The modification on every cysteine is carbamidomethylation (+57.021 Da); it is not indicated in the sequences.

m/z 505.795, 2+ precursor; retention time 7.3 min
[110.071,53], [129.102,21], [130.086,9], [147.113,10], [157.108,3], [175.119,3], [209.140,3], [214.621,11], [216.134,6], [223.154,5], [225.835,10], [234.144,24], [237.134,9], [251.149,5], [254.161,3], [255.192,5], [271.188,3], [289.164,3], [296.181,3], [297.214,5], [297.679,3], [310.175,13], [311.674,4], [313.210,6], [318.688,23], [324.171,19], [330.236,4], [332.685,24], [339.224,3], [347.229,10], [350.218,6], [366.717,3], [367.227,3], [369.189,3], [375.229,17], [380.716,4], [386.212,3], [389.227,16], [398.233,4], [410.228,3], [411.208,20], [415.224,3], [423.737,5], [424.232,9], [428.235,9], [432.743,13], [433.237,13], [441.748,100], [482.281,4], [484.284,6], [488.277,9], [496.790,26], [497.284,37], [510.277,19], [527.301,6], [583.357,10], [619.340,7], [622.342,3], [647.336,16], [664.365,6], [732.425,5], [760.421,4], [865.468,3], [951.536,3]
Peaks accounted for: 147.113 = y1, 234.144 = y2, 347.229 = y3, 484.284 = y4, 583.357 = y5, 313.210 = b2, 428.235 = b3, 527.301 = b4, 664.365 = b5, 332.685 = b5^2+, 389.227 = b6^2+, 432.743 = b7^2+, 129.102 = y1-18, 130.086 = y1-17, 216.134 = y2-18, 296.181 = b2-17, 410.228 = b3-18, 411.208 = b3-17, 510.277 = b4-17, 647.336 = b5-17, 324.171 = b5-17^2+, 760.421 = b6-17, 380.716 = b6-17^2+, 423.737 = b7-18^2+, 424.232 = b7-17^2+, 496.790 = parent-18^2+, 497.284 = parent-17^2+, 209.140 = internal VH-28, 223.154 = internal HL-28, 237.134 = internal VH, 251.149 = internal HL, 350.218 = internal VHL, 110.071 = imm H
Likeliest peptide: RRDVHLSK
Match probability: 99%
Modified residues: none; Monoisotopic mass: 1009.5781 Da; Matched intensity: 60%; Bonds covered: 6 of 7; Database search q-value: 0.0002; Organism: Homo sapiens; Measured neutral mass: 1009.575 Da; Residues the ladder does not order: none

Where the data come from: The sample material stems from Homo sapiens. The sample: strain: Expi293F; material: purified recombinant PBAF complex bound to acetylated nucleosome; treatment: DSS cross-linking with ADP-BeF3. The protein sample was treated with trypsin for digestion. Acquisition details: instrument Q Exactive, fragmentation HCD.